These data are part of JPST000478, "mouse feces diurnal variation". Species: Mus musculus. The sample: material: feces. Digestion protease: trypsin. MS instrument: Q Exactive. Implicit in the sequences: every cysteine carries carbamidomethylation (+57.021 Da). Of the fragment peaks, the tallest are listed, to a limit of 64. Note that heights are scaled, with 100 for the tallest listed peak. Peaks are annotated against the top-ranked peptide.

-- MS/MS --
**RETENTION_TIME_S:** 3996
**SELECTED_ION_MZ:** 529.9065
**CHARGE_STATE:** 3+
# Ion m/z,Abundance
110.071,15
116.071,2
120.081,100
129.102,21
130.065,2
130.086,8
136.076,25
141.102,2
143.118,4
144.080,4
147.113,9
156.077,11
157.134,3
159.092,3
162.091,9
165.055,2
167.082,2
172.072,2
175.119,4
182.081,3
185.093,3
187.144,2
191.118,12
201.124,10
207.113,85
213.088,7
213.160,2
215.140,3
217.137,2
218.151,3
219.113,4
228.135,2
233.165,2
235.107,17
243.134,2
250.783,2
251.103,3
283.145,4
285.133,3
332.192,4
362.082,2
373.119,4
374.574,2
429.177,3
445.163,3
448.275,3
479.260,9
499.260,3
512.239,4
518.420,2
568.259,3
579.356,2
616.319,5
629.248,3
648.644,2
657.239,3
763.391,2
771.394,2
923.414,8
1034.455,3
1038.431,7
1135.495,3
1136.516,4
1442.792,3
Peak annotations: y1 +K 147.113, y2 +A 218.151, y3 +N 332.192, y4 +F 479.260, y5 +H 616.319, y6 +F 763.391, y7 +C 923.414, y9 +PD 1135.495, y9²⁺ 568.259, b2 +SF 235.107, y1-H2O 129.102, y1-NH3 130.086, y2-NH3 201.124, a2 207.113, int PD-CO 185.093, int FA-CO 191.118, int PD 213.088, int FA 219.113, int FH 285.133, int PDC 373.119, int CFH 445.163, int PDCFH 657.239, imm. H 110.071, imm. F 120.081
Top candidate: SFFAPDCFHFNAK (very strong, 99%)
Modifications: only the fixed ones | Intensity explained: 70% | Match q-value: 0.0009 | Protein: Phospholipase B1, membrane-associated (Plb1, Q3TTY0) | Protein's organism: Mus musculus | Precursor neutral mass: 1586.698 Da